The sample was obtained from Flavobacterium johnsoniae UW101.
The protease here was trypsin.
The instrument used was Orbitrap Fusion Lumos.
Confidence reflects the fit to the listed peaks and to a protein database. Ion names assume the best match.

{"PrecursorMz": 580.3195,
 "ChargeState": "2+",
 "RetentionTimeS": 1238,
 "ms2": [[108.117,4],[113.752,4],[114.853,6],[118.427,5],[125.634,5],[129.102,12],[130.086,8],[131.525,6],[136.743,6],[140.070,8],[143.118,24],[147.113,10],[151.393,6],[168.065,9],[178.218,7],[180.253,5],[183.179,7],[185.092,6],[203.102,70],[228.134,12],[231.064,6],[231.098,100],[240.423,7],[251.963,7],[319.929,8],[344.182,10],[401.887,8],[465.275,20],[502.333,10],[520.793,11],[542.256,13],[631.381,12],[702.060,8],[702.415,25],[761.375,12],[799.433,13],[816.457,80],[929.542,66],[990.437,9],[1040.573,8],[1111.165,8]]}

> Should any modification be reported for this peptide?
No reportable modification.

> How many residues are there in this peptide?
Number of residues: 10.

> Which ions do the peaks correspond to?
147.113 is y1 +K | 502.333 is y4 +NLK | 631.381 is y5 +E | 702.415 is y6 +A | 816.457 is y7 +N | 929.542 is y8 +I | 465.275 is y8^2+ | 231.098 is b2 +TE | 344.182 is b3 +I | 129.102 is y1-H2O | 130.086 is y1-NH3 | 799.433 is y7-NH3 | 1040.573 is y9-H2O | 520.793 is y9-H2O^2+ | 203.102 is a2 | 228.134 is IN internal

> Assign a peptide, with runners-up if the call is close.
TEINAENLKK (prob. 99%)

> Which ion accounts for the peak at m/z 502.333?
The peak at m/z 502.333 is y4: the last 4 residues (NLKK), charge 1+.

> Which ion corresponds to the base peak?
The ion b2 accounts for m/z 231.098: the first 2 residues (TE), charge 1+.

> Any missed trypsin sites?
1, after K9.